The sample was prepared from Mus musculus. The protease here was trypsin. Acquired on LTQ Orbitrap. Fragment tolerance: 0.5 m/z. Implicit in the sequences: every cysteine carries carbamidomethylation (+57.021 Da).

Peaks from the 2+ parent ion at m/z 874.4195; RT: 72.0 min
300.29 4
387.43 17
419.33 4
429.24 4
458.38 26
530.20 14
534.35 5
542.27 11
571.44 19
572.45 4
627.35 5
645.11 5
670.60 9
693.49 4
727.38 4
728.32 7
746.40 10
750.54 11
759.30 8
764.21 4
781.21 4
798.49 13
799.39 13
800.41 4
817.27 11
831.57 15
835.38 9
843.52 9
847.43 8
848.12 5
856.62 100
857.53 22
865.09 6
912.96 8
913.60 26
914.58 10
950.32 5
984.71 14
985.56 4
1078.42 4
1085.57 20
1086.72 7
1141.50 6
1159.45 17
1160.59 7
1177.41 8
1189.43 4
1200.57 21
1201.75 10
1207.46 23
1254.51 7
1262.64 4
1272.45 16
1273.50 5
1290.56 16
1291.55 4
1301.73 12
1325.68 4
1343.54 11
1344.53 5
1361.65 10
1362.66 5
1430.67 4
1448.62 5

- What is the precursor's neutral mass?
  Neutral mass = 2 × (m/z − 1.00728) = 1746.824 Da.

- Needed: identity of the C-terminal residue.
  K = lysine.

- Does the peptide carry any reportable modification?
  Affirmative: a heavy SILAC label on K16.

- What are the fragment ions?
  458.38 y4+, 913.60 y8+, 1200.57 y11+, 1085.57 y10+, 571.44 y5+, 1159.45 b11-H2O+, 387.43 y3+, 1290.56 b12+, 530.20 b5-H2O+, 984.71 y9+, 798.49 y7+, 1301.73 y12+, 1343.54 b13-H2O+, 817.27 b8-H2O+, 750.54 y14-H2O++, 1201.75 y11+ iso1, 914.58 y8+ iso1, 746.40 b7-H2O+, 1361.65 b13+, 670.60 y6+, 835.38 b8+, 1177.41 b11+, 1086.72 y10+ iso1, 950.32 b9+, 645.11 b6-H2O+, 1448.62 b14+, 1362.66 b13+ iso1, 985.56 y9+ iso1, 1078.42 b10+, 300.29 y2+, 1291.55 b12+ iso1, 429.24 b4-H2O+, 572.45 y5+ iso1, 1262.64 a12+, 1430.67 b14-H2O+, 419.33 a4+, 764.21 b7+

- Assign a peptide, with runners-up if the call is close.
  ETTDTDTADQVIASFK(+6.02), 0.99

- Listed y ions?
  y2, y3, y4, y5, y6, y7, y8, y9, y10, y11 and y12.